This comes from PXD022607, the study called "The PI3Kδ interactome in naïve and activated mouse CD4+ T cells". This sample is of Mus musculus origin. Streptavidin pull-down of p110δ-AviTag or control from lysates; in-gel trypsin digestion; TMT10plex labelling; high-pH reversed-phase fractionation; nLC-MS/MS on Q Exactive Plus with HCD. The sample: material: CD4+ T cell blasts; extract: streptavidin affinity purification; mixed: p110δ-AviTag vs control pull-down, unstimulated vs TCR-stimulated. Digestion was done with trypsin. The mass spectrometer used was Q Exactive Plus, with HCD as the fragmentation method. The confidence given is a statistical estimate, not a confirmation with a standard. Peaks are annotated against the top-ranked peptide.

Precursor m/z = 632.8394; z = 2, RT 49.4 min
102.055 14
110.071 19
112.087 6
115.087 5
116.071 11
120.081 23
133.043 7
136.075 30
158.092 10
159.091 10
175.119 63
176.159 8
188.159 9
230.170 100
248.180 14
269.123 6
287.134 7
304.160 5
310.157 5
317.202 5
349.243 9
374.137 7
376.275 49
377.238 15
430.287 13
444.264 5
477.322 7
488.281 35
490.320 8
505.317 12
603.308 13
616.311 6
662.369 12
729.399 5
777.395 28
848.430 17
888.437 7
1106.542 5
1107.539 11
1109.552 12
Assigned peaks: y1 +R (175.119), y2 +E (304.160), y4 +AI (488.281), y5 +D (603.308), y8 +LGD (888.437), b1 +[+229.1629]-F (377.238), b2 +L (490.320), b4 +GD (662.369), b5 +D (777.395), b6 +A (848.430), y1-NH3 (158.092), y2-NH3 (287.134), a1 (349.243), E immonium (102.055), R-NH3 immonium (112.087), F immonium (120.081), cleaved tag (230.170)
Best match: [+229.1629]-FLGDDAIER [0.99]
PTMs: a TMT 6/10/11-plex tag on the N-terminus | Molecular formula: C53[13C]4H90N13[15N]O18 | Precursor mass error: -1.5 ppm | Matched intensity: 59% | Bonds covered: 7 of 8 | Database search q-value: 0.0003 | Protein: Caspase recruitment domain family, member 6 (Card6, E9PWH2) | Neutral mass: 1263.664 Da